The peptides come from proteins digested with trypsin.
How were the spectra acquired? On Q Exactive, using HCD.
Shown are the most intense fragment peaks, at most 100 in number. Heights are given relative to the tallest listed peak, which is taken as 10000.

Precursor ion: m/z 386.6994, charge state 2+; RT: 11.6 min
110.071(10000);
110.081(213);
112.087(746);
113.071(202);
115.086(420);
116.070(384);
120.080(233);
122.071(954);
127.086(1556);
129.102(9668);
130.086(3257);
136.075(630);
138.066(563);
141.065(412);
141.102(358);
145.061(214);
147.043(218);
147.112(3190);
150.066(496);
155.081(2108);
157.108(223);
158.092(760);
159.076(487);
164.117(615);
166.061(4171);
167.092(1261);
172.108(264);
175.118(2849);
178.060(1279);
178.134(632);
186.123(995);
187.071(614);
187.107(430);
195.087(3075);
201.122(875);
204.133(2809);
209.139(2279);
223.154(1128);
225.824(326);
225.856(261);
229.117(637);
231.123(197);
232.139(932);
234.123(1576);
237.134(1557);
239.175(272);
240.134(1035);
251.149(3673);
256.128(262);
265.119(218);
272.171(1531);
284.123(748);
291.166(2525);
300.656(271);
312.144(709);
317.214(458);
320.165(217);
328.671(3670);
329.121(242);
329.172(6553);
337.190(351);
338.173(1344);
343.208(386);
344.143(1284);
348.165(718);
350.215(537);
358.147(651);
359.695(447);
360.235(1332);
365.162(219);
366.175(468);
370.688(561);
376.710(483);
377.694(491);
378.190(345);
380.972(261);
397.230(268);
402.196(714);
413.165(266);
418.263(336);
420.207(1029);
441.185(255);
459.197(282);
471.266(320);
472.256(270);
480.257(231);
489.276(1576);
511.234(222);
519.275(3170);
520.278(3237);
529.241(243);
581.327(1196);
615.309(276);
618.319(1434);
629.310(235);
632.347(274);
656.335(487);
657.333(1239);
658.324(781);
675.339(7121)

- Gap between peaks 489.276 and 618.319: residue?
  It works out to 129.043, which fits glutamate (E) (residue mass 129.043).

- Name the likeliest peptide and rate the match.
  PGEEKGR (0.99)

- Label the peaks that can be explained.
  y1 (175.118); y2 (232.139); y3 (360.235); y4 (489.276); y5 (618.319); y6 (675.339); y6^2+ (338.173); b2 (155.081); b3 (284.123); b4 (413.165); y1-H2O (157.108); y1-NH3 (158.092); y3-NH3 (343.208); y4-H2O (471.266); y5-H2O^2+ (300.656); y6-H2O (657.333); y6-H2O^2+ (329.172); a2 (127.086); a3 (256.128); parent-H2O^2+ (377.694); parent-NH3^2+ (378.190); imm(R-NH3) (112.087)

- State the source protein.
  Bromodomain-containing protein 7 (BRD7, Q9NPI1), residues 74 to 80.